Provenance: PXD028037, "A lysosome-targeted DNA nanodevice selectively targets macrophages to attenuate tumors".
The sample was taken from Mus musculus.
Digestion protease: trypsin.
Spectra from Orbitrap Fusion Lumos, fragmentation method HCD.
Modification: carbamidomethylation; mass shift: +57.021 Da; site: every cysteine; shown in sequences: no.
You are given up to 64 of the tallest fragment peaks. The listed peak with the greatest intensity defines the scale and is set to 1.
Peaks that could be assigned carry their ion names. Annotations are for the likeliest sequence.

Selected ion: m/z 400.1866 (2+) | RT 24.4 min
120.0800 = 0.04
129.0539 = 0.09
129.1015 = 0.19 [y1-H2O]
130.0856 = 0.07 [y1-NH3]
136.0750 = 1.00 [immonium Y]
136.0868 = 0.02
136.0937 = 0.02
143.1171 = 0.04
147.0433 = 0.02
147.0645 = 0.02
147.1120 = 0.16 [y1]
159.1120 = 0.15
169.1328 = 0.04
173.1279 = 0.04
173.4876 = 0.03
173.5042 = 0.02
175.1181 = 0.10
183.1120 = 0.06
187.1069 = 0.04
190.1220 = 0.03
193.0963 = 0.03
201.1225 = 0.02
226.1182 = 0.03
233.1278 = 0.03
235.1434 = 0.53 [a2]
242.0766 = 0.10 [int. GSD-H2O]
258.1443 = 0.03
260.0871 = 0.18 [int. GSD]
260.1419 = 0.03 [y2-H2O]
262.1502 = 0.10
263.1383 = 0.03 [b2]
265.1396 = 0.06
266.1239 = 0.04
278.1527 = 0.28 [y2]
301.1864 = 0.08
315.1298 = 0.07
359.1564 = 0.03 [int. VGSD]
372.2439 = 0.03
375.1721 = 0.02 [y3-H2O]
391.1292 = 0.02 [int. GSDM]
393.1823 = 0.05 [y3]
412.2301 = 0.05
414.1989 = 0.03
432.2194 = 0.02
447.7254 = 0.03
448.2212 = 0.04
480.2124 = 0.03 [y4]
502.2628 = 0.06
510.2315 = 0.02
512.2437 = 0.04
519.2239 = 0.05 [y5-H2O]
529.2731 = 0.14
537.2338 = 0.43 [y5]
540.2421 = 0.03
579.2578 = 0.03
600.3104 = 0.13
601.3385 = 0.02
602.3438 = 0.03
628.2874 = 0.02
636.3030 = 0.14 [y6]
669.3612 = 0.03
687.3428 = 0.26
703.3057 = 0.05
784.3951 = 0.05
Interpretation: YVGSDMK
Probability: 99%
Other possibilities: -
PTMs: none
Chemical formula: C34H54N8O12S
Share of listed intensity explained: 59%
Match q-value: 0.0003
Source protein: Prolow-density lipoprotein receptor-related protein 1 (Lrp1, Q91ZX7)
Residues: 2449-2455
Measured neutral mass: 798.359 Da
Order taken from the database: none
Probable co-eluting peptide: ISAPQER (2+), giving y1 (175.1181), b2 (201.1225), y3 (432.2194), y4 (529.2731), y5 (600.3104), y6 (687.3428)